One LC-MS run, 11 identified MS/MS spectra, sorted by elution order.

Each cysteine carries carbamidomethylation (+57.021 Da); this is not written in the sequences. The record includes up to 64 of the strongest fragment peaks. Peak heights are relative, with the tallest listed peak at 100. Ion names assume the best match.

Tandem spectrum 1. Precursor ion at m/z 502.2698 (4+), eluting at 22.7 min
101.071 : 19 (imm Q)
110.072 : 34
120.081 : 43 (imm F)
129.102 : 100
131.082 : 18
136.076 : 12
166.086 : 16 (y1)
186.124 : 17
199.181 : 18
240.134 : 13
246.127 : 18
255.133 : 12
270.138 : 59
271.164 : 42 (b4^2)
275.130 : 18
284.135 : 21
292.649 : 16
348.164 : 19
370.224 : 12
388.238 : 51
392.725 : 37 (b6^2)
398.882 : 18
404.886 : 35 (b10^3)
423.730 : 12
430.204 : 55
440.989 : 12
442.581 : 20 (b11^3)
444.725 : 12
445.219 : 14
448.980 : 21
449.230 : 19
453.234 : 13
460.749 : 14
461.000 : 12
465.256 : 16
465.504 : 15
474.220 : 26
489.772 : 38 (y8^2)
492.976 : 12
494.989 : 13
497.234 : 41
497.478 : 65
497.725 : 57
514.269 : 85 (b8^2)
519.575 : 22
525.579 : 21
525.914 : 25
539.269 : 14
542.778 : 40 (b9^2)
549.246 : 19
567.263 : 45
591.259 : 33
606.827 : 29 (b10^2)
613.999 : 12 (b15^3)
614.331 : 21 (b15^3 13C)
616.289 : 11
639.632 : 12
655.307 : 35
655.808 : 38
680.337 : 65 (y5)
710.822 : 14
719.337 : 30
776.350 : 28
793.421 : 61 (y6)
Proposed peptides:
- RRIDKDQDGKITRQEF picked at isotope +1, high
Matched intensity: 31%

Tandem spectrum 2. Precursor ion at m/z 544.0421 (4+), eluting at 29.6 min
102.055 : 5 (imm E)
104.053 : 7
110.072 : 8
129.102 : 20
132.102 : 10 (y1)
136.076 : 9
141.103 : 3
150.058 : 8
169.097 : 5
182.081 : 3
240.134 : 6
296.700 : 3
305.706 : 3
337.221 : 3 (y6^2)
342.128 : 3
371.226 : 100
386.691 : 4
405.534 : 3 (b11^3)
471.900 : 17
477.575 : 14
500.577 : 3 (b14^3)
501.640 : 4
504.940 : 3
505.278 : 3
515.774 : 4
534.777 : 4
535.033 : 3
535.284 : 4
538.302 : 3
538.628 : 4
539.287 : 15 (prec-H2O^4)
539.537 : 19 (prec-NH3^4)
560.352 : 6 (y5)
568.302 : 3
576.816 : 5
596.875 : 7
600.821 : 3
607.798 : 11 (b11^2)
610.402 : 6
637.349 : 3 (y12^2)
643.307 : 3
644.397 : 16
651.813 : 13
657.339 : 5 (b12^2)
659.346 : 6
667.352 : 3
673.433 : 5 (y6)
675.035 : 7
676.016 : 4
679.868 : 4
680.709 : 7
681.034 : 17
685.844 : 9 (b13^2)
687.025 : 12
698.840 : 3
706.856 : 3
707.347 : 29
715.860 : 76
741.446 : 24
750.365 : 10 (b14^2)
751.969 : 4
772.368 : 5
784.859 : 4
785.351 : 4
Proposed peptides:
- RQEKGGSRGEEVGELSRGKL picked at isotope +1, high
Matched intensity: 17%

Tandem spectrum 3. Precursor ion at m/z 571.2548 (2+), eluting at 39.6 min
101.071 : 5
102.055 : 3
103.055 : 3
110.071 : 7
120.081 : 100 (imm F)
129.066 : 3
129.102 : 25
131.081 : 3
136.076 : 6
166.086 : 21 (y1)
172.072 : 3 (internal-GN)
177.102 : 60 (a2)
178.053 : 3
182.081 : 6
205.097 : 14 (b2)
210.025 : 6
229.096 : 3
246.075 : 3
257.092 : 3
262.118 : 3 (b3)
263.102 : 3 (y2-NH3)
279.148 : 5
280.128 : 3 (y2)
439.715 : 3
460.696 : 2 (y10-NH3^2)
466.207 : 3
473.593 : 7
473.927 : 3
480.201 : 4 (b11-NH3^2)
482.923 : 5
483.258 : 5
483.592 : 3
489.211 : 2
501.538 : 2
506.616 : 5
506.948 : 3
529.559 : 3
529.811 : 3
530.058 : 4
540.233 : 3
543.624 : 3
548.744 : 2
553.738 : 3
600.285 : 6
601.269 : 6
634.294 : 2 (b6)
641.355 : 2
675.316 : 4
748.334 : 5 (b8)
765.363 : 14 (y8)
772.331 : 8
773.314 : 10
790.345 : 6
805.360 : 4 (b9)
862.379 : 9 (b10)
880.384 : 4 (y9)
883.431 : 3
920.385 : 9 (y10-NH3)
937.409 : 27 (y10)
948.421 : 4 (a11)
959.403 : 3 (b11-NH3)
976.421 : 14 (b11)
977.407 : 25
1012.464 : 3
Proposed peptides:
- GFGDSR(+14.02)GGGGNF, high
Matched intensity: 58%

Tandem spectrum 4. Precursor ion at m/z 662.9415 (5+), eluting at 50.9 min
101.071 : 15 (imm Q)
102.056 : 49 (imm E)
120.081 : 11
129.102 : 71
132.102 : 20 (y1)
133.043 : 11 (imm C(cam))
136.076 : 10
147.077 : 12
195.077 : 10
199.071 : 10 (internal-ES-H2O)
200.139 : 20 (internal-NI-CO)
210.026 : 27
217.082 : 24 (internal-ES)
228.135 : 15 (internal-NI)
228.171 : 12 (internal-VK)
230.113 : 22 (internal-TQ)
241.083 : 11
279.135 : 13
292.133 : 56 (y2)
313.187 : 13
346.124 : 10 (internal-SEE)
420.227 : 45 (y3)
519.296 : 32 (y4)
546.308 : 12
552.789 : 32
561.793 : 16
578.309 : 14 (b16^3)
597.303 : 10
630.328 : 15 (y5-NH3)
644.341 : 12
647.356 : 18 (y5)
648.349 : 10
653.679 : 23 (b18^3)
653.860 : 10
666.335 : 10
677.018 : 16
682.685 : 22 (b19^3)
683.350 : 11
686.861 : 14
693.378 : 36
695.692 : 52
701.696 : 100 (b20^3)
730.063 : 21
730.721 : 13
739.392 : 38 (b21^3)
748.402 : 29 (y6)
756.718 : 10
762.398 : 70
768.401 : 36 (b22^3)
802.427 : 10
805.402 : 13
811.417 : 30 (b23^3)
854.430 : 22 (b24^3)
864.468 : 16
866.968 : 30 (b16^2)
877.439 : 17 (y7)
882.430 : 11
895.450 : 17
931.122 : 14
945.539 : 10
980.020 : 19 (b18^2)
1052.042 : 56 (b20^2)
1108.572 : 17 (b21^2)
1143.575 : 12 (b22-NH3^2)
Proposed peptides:
- VAVARGSKDHNIRAQEPESGLSEETQVKCL picked at isotope +2, high
Matched intensity: 57%

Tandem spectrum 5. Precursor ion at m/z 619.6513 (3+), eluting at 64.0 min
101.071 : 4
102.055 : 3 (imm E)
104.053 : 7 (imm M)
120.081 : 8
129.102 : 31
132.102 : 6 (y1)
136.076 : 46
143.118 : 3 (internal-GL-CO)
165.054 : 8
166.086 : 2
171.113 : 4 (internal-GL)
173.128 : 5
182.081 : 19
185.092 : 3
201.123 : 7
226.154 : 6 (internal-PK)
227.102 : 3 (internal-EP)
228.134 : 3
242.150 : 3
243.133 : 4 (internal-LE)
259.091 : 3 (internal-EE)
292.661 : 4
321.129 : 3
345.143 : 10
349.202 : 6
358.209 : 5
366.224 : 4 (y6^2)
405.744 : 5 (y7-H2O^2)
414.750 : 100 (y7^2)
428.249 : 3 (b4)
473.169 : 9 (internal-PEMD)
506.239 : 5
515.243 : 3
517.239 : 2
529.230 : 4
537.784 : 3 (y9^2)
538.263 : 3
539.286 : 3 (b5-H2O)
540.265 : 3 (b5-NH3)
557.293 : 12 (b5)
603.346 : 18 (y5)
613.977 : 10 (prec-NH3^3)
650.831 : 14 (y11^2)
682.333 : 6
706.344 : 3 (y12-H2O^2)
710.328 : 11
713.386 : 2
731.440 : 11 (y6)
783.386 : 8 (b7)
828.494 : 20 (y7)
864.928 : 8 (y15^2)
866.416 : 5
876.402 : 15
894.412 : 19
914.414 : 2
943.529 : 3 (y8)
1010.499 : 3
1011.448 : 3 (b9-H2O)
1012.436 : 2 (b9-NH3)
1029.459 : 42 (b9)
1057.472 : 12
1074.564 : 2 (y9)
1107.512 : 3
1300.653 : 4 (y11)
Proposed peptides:
- KGLEEPEMDPKSRDLL, very high
Matched intensity: 56%

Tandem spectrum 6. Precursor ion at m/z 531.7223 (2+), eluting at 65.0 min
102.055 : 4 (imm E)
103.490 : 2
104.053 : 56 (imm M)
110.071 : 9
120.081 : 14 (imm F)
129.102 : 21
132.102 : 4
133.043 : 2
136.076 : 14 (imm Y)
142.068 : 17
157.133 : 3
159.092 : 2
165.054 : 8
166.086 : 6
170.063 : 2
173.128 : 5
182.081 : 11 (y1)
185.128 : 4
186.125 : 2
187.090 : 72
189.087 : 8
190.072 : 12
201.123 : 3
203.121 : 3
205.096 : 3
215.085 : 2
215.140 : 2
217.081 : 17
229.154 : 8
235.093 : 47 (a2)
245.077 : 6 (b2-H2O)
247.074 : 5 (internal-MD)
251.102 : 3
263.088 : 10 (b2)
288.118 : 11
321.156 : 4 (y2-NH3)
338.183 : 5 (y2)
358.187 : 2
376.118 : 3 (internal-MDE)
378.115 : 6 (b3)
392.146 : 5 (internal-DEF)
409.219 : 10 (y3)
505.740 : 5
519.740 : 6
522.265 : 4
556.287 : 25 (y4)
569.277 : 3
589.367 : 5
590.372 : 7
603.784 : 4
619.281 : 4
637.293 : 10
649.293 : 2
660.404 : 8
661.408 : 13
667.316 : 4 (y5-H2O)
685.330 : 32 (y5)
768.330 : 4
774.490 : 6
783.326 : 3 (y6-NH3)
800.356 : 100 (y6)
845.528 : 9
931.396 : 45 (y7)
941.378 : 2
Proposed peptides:
- MMDEFARY, very high
Matched intensity: 55%

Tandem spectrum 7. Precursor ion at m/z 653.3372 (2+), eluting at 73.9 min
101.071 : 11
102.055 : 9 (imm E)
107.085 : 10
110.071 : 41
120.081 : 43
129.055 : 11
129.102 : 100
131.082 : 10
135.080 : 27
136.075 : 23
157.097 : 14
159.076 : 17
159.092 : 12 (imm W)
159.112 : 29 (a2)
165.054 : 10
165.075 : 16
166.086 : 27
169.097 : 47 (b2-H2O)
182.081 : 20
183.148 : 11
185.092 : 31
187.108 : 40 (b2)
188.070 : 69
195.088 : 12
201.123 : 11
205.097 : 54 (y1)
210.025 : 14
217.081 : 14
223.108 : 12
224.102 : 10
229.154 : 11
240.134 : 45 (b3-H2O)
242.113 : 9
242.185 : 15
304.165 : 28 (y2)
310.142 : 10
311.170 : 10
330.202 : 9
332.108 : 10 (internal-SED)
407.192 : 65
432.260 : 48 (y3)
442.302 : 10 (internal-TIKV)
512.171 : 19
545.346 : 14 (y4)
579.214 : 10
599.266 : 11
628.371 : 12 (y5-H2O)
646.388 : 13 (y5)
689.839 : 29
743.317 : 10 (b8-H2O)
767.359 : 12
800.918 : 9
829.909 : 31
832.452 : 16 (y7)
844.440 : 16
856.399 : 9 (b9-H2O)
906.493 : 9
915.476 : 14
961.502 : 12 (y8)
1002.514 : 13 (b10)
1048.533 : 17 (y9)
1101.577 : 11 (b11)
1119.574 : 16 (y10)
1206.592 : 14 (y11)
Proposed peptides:
- VSASEDATIKVW, very high
Matched intensity: 36%

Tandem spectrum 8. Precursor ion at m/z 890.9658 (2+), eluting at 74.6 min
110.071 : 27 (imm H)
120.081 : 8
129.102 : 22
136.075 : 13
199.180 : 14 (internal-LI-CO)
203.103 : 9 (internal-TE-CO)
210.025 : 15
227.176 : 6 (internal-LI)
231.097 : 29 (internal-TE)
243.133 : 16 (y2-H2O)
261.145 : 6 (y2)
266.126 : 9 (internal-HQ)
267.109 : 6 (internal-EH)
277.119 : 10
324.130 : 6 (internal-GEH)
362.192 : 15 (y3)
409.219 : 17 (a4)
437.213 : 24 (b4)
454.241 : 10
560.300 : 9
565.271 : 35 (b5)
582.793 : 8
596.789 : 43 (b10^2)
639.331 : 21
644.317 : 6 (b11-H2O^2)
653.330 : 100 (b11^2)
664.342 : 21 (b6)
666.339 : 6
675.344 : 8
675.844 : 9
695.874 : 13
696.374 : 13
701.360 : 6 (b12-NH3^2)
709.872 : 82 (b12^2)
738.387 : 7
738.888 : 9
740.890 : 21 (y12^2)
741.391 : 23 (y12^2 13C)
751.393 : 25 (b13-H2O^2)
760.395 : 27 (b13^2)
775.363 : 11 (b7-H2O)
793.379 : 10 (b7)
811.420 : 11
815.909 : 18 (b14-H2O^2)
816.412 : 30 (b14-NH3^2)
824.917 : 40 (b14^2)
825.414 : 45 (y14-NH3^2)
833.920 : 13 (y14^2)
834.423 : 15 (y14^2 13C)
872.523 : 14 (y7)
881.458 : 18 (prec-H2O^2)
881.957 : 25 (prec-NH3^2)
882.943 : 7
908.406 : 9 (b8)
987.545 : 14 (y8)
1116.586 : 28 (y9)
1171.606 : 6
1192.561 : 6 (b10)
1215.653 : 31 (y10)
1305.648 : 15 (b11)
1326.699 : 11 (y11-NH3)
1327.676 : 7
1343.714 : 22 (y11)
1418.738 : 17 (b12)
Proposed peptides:
- IGEHQVEDRQLITEL picked at isotope +1, very high
Matched intensity: 82%

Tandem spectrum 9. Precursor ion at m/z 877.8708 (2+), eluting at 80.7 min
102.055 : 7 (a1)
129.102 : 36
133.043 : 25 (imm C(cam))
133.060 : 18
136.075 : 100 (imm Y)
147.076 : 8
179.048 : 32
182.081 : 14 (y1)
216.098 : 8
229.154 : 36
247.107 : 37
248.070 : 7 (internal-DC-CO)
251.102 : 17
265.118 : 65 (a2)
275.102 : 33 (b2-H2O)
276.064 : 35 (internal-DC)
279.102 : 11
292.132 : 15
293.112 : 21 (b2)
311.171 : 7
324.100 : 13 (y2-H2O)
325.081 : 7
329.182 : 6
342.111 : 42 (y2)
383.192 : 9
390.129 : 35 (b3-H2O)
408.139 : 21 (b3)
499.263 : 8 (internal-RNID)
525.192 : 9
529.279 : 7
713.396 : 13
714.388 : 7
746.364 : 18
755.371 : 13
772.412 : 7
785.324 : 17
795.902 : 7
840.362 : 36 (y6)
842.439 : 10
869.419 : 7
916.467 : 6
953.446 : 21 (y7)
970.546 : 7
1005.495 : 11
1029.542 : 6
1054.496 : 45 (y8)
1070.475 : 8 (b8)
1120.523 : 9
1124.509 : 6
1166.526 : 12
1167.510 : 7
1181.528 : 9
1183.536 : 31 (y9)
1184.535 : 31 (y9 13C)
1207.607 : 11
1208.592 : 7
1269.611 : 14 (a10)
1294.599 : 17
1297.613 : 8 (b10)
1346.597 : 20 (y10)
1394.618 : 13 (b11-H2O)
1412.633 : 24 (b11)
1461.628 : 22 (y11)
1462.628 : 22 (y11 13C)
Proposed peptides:
- EYDYETIRNIDCY picked at isotope +1, very high
Matched intensity: 61%

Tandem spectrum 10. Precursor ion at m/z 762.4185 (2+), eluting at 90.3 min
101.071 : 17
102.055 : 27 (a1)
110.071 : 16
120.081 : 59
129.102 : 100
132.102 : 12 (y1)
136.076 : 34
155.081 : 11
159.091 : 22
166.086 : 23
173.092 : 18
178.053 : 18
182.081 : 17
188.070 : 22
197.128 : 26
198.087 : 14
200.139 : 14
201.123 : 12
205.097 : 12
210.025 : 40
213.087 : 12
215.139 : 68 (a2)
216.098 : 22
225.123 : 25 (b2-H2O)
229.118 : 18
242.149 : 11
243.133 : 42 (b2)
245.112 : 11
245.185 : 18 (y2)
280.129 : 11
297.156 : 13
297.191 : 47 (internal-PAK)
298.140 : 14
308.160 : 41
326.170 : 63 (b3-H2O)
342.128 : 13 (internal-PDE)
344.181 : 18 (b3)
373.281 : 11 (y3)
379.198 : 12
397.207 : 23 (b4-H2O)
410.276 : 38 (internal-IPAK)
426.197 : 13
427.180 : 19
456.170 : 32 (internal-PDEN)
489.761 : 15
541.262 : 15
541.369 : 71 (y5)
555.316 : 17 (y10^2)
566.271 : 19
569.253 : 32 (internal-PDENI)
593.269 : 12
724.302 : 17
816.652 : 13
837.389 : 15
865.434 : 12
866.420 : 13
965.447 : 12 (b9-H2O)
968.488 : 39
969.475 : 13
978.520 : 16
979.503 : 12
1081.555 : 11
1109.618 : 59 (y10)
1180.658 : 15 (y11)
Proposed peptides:
- ELTAPDENIPAKIL, very high
Matched intensity: 42%

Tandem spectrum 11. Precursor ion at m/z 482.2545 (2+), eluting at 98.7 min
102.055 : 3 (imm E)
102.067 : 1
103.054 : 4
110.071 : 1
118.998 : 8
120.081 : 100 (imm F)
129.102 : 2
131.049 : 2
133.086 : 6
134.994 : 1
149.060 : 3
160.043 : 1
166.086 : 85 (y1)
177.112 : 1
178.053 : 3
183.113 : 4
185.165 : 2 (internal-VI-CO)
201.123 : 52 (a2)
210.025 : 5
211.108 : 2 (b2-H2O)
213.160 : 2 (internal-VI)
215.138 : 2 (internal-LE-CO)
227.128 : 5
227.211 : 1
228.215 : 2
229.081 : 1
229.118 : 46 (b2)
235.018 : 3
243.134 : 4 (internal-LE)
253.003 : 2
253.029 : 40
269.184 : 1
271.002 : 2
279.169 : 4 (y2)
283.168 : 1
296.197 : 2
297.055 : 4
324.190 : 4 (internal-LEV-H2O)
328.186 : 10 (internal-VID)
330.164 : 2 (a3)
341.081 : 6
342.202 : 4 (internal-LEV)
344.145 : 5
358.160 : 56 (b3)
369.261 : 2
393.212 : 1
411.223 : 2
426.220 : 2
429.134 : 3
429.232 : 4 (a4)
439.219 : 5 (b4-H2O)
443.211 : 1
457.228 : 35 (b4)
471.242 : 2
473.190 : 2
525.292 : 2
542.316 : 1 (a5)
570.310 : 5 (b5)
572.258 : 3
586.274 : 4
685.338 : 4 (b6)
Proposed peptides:
- DLEVIDIF, high
Matched intensity: 75%

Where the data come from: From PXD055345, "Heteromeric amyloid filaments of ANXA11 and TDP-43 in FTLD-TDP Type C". Sample source (organism): Homo sapiens. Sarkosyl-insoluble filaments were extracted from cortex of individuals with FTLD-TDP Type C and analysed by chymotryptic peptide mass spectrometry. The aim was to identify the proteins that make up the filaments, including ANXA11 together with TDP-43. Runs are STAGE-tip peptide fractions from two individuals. Sample conditions: material: prefrontal cortex, sarkosyl-insoluble filament extract; clinical group: FTLD-TDP type C; extract: sarkosyl-insoluble, chymotrypsin digest; fraction: 2. Proteins were digested with chymotrypsin. Instrument used: Q Exactive Plus. Fragmentation used: HCD.